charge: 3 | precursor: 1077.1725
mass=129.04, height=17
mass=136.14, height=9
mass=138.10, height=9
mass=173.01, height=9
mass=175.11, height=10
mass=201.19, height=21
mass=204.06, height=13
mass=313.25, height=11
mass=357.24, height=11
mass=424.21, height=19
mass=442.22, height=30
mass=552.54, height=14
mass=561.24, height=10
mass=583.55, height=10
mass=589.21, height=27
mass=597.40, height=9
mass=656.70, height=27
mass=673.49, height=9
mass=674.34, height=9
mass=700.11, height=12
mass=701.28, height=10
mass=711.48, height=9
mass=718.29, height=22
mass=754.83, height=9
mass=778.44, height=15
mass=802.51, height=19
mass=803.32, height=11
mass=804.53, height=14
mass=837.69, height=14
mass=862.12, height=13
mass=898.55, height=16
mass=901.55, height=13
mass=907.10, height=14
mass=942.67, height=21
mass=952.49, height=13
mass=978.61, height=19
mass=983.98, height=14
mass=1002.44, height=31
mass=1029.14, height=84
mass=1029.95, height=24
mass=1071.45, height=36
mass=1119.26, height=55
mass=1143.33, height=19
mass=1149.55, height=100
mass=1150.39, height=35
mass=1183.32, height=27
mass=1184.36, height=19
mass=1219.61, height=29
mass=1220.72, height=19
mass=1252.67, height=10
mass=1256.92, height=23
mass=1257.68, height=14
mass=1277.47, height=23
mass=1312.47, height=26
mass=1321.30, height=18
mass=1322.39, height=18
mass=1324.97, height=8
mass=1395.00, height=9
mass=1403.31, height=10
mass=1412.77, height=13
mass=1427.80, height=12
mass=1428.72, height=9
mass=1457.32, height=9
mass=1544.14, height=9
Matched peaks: 138.10 y(3)++, 673.49 y(6)+, 802.51 y(7)+, 901.55 y(8)+, 1002.44 y(9)+, 583.55 y(10)++, 1427.80 y(12)+, 778.44 y(13)++, 907.10 y(15)++, 942.67 y(16)++, 1119.26 y(20)++, 1183.32 y(21)++, 1256.92 y(22)++, 1321.30 y(23)++, 1395.00 y(24)++, 442.22 b(4)+, 589.21 b(5)+, 718.29 b(6)+, 201.19 y(2)-NH3+, 424.21 b(4)-H2O+, 561.24 a(5)+, 1071.45 prec-H2O+++, 136.14 immonium Y, 803.32 y(7)+ isotope, 1428.72 y(12)+ isotope
Peptide call: [Gln->pyro-Glu]-QDSQFEFKGPQAAQEQDFYTVELERGAK, probability 99%
Elemental formula: C143H209N37O49
Theoretical neutral mass: 3228.5000 Da
Error: -1.3 ppm
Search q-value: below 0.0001
Protein match: Membrane-associated guanylate kinase, WW and PDZ domain-containing protein 1 (Magi1, Q6RHR9)
Species: Mus musculus
Precursor neutral mass: 3228.496 Da
Order not shown by the fragments: Q1-Q4, G9-A12, Q14-E15, D17-F18, L23-R25, G26-K28

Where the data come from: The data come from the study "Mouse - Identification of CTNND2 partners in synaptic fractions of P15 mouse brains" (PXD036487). Biological source: Mus musculus. The sample: strain: Swiss; material: brain synaptic membrane fraction; time: postnatal day 15. The peptides come from proteins digested with trypsin. Spectra were acquired by HCD fragmentation; the instrument was Orbitrap Fusion. Low-resolution MS/MS; allow 0.5 m/z on fragment masses.